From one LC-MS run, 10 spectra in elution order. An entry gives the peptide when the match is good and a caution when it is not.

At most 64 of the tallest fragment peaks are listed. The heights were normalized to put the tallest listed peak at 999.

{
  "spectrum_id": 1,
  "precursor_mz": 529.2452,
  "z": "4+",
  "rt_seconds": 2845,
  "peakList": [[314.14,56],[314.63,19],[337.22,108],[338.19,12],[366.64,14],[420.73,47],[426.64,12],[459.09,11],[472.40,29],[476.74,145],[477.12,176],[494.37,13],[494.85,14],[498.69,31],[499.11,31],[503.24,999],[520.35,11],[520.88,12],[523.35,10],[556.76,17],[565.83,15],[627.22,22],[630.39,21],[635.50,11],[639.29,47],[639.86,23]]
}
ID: no peptide assigned

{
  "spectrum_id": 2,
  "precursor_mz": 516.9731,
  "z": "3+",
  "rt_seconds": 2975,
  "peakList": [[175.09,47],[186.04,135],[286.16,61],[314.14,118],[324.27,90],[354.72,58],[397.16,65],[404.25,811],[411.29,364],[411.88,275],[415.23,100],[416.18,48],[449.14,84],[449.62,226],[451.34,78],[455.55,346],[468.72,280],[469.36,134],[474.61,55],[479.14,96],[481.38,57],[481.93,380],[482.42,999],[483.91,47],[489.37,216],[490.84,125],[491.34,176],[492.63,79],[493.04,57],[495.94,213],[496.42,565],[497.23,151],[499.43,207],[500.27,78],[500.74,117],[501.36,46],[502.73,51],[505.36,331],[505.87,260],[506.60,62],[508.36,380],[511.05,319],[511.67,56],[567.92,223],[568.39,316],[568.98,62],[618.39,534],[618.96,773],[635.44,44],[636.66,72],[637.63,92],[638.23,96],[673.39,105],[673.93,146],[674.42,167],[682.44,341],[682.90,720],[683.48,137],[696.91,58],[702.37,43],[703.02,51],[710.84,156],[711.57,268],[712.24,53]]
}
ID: no reliable match

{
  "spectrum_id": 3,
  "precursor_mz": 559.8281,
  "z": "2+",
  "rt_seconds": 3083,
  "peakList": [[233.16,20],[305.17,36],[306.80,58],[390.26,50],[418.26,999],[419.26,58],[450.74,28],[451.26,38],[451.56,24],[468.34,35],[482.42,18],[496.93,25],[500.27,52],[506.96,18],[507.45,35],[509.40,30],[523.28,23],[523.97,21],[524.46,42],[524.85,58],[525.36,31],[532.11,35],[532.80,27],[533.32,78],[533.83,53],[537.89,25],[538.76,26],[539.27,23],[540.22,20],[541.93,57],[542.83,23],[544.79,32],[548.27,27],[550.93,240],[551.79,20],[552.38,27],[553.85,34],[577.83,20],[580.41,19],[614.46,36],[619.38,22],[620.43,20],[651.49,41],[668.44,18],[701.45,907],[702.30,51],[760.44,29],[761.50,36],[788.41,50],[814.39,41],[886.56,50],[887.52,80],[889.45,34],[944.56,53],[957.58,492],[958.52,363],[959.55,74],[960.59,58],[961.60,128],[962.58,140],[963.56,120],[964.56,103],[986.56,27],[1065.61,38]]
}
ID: (tmtpro)-LPADSVGR
Probability correct: 60%
Peak annotations: {"y4": 418.26, "y5": 533.32, "b5": 788.41, "b6": 887.52, "b7": 944.56, "a1": 390.26, "a5": 760.44, "y7 or b4": 701.45, "precursor-H2O 2+": 550.93, "y4 M+1": 419.26}

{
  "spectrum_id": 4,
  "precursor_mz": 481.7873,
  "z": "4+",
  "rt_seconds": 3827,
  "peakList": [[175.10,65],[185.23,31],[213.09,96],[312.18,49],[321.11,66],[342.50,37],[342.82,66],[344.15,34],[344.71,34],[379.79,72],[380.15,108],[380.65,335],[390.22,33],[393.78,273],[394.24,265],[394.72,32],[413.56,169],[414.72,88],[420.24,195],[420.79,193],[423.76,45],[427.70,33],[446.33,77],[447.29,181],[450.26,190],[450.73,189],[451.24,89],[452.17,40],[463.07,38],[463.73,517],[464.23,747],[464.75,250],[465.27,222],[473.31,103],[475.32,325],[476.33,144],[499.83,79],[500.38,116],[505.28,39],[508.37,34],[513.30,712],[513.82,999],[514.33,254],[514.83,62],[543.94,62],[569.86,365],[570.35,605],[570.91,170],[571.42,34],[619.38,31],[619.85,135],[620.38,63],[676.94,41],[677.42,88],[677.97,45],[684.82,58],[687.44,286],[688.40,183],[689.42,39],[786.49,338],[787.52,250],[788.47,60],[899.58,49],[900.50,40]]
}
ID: (tmtpro)-GIPDVLVSGHHGK(tmtpro)
Probability correct: 98%
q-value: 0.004
From protein: tRNA (guanine-N(1)-)-methyltransferase (trmD, A0A291QH08)
Peak annotations: {"y2": 508.37, "y5 2+": 420.24, "y6 2+": 464.23, "y7 2+": 513.30, "y8 2+": 569.86, "y8 3+": 380.65, "y9 2+": 619.85, "y9 3+": 413.56, "y10 2+": 676.94, "b2": 475.32, "b4": 687.44, "b5": 786.49, "b6": 899.58, "b6 2+": 450.26, "b7 2+": 499.83, "b11 3+": 473.31, "a2": 447.29}

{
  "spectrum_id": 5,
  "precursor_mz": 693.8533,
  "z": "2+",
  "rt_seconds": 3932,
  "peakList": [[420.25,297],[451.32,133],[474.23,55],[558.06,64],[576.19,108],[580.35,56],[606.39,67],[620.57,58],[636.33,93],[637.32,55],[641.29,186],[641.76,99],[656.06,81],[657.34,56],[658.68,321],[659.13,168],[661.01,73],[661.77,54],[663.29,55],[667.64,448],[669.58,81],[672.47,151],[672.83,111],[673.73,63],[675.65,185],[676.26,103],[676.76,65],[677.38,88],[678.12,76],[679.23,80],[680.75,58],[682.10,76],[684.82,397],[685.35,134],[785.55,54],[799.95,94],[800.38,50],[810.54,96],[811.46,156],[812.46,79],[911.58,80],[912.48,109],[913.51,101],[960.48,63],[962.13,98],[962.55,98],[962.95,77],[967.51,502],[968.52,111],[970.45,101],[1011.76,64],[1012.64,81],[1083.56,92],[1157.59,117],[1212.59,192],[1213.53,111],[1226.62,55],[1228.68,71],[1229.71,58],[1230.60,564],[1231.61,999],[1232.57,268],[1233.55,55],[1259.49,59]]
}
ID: unassigned

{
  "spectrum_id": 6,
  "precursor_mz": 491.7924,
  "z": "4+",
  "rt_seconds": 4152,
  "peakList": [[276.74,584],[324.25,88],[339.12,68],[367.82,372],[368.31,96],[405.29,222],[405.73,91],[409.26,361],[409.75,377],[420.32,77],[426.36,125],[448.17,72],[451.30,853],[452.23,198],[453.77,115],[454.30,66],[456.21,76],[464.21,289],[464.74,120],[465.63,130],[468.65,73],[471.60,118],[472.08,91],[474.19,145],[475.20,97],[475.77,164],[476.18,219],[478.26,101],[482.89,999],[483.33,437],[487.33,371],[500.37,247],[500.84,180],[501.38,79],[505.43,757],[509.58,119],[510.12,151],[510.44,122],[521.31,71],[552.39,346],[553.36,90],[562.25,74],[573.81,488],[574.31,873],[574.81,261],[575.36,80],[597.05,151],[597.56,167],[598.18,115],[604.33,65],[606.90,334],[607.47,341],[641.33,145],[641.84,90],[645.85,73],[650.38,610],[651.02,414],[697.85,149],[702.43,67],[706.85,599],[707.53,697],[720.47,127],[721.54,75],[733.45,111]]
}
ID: none found

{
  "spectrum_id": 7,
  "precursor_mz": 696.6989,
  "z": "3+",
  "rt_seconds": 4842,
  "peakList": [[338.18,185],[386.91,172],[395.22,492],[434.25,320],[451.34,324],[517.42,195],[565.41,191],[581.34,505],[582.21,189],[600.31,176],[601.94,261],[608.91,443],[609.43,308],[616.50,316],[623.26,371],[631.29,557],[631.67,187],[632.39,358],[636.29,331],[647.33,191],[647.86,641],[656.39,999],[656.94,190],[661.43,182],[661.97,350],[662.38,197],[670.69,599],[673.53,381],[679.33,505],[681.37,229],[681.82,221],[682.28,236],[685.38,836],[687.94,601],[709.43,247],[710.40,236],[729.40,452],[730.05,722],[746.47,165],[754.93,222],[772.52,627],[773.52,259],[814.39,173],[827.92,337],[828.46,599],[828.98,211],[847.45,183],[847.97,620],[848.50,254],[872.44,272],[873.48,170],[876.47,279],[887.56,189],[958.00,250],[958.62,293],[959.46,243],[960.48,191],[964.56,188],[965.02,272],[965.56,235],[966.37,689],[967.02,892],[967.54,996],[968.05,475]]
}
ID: (tmtpro)-LVVGVDQNSYQWGYR
Probability correct: 90%
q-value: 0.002
From protein: Sugar-binding protein (KY5_2806, A0A291Q8S0)
Peak annotations: {"y2": 338.18, "y3": 395.22, "y4": 581.34, "y5": 709.43, "y6": 872.44, "b2": 517.42, "b3": 616.50, "b4": 673.53, "b5": 772.52, "b6": 887.56, "b8 2+": 565.41, "b9 2+": 608.91, "b12 2+": 847.45, "y4 M+1": 582.21, "b5 M+1": 773.52, "y6 M+1": 873.48}

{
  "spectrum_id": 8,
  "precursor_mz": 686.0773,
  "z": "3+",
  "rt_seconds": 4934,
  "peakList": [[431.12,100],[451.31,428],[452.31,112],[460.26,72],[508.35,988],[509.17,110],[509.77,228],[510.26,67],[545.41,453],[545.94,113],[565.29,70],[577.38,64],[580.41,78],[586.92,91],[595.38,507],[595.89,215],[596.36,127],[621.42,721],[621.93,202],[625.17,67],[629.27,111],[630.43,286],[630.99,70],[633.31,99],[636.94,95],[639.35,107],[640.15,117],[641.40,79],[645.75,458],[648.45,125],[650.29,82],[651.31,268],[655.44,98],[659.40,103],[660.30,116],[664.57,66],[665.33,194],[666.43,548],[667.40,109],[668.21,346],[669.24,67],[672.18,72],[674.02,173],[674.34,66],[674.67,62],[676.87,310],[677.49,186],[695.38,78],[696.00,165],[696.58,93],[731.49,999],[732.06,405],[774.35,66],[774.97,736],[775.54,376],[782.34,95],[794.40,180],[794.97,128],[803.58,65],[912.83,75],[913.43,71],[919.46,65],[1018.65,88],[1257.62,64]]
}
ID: (tmtpro)-TLGTEIVATSIASGK(tmtpro)
Probability correct: 99%
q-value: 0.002
From protein: Alkaline phosphatase (KY5_2288c, A0A291Q712)
Peak annotations: {"y1": 451.31, "y2": 508.35, "y3": 595.38, "y4": 666.43, "b4": 677.49, "b6": 919.46, "b7": 1018.65, "b7 2+": 509.77, "b8 2+": 545.41, "b9 2+": 595.89, "b10 2+": 639.35, "b11 2+": 696.00, "b12 2+": 731.49, "b13 2+": 774.97, "b14 2+": 803.58, "y3-H2O": 577.38, "y4-H2O": 648.45, "b4-H2O": 659.40, "b9-H2O 2+": 586.92, "b10-H2O 2+": 630.43, "y1 M+1": 452.31, "y2 M+1": 509.17, "y4 M+1": 667.40}

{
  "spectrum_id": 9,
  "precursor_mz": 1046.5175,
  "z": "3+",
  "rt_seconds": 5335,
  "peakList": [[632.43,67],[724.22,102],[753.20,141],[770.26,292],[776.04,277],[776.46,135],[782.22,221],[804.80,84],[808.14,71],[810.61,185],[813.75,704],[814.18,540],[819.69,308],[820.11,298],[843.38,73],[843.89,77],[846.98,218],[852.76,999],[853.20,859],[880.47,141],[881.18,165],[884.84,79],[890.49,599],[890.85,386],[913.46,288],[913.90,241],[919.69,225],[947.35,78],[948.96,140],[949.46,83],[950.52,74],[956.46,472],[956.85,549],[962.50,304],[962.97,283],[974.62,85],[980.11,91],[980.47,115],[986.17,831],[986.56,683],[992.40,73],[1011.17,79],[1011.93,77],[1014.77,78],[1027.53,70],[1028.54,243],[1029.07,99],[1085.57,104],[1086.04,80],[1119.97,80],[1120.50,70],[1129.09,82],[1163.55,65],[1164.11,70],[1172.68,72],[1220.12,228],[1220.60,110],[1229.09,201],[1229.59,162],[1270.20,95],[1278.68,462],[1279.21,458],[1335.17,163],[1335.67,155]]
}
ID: unknown

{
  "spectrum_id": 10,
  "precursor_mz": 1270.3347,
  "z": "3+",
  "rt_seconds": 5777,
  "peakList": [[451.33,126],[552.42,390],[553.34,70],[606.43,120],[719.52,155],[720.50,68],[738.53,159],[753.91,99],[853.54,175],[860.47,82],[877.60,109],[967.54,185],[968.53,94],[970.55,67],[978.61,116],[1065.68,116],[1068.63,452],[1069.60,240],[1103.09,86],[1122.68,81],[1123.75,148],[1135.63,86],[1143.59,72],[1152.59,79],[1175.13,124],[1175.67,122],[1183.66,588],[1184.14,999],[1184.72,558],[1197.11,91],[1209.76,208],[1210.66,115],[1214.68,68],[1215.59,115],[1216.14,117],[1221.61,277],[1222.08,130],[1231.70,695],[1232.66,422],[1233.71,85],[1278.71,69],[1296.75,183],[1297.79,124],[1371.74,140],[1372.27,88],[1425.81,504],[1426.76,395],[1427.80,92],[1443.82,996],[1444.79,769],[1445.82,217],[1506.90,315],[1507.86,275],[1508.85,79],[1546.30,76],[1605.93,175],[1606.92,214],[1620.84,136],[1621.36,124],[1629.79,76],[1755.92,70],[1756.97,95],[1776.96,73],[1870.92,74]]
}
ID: no peptide assigned

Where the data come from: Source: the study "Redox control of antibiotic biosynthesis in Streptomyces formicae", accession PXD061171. This one is from Streptomyces formicae. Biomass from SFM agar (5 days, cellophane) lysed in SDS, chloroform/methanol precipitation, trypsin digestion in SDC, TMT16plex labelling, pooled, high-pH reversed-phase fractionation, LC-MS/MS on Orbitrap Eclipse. The sample: material: whole-cell biomass; medium: SFM agar; time: 5 days growth. The proteins had been digested by trypsin. Data were collected with CID fragmentation on Orbitrap Eclipse. Low-resolution MS/MS; allow 0.5 m/z on fragment masses.